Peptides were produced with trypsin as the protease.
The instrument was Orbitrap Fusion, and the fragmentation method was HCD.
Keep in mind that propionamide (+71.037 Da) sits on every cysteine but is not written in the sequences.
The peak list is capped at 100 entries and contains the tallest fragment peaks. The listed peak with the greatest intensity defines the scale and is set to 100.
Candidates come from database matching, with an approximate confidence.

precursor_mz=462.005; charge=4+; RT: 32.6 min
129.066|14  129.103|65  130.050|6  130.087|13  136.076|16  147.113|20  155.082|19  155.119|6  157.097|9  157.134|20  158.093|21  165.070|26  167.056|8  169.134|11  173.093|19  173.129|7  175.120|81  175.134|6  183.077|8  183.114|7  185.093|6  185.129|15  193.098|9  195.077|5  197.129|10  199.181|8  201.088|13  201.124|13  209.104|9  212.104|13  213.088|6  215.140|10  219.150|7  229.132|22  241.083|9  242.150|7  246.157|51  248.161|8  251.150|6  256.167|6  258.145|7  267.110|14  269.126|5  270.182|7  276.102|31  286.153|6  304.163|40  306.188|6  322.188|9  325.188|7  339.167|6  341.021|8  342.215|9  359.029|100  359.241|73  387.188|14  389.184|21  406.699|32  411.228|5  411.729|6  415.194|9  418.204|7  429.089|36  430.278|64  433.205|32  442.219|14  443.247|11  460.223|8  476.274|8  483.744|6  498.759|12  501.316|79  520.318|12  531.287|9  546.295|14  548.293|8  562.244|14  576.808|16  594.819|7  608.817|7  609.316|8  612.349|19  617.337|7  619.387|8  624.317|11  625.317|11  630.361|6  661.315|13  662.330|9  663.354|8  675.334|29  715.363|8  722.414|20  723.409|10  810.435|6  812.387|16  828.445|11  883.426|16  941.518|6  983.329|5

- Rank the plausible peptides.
  M(ox)QLAKKEEELQAALAR
Confidence: 99%

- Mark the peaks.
  158.093 = y1-17 | 175.120 = y1 | 212.104 = b2-64 | 229.132 = y2-17 | 246.157 = y2 | 256.167 = int AAL | 276.102 = b2 | 286.153 = b5-17^2 | 325.188 = b3-64 | 342.215 = y3-17 | 359.241 = y3 | 387.188 = int KEE | 389.184 = b3 | 430.278 = y4 | 460.223 = b4 | 501.316 = y5 | 608.817 = b10^2 | 609.316 = b10^2 13C | 612.349 = y6-17